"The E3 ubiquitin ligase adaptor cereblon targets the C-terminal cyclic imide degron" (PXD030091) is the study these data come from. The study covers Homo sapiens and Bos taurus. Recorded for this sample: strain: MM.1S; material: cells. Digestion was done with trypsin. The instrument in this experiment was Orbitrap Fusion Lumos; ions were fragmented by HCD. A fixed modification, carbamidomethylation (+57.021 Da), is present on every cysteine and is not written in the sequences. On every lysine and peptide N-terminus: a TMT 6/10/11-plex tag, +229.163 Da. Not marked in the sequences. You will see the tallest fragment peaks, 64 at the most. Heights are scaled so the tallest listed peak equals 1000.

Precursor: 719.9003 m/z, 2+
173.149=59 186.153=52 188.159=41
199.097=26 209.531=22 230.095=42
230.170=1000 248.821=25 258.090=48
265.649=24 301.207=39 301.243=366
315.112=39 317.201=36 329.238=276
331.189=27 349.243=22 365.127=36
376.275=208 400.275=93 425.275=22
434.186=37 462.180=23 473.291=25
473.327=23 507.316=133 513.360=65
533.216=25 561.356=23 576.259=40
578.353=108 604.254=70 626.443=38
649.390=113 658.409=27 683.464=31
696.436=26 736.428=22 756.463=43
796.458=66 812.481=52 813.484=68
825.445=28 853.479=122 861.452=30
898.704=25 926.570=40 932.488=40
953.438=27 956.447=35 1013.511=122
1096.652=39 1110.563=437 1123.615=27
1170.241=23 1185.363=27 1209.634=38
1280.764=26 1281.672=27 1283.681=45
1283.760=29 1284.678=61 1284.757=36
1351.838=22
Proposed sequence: VPCGFAAMK (confident, 99%)
Modified residues: only the fixed ones
Chemical formula: C59[13C]8H109N13[15N]2O15S2
Error: -1.2 ppm
Share of listed intensity explained: 68%
Bonds covered: 8 of 8
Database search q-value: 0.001
Observed mass: 1437.786 Da
Peak identities:
376.275,y1
507.316,y2
578.353,y3
649.390,y4
796.458,y5
853.479,y6
1013.511,y7
1110.563,y8
329.238,b1
861.452,b6
932.488,b7
301.243,a1
230.095,internal PC-CO
258.090,internal PC
315.112,internal PCG
365.127,internal CGF
462.180,internal PCGF
533.216,internal PCGFA
604.254,internal PCGFAA
230.170,intact tag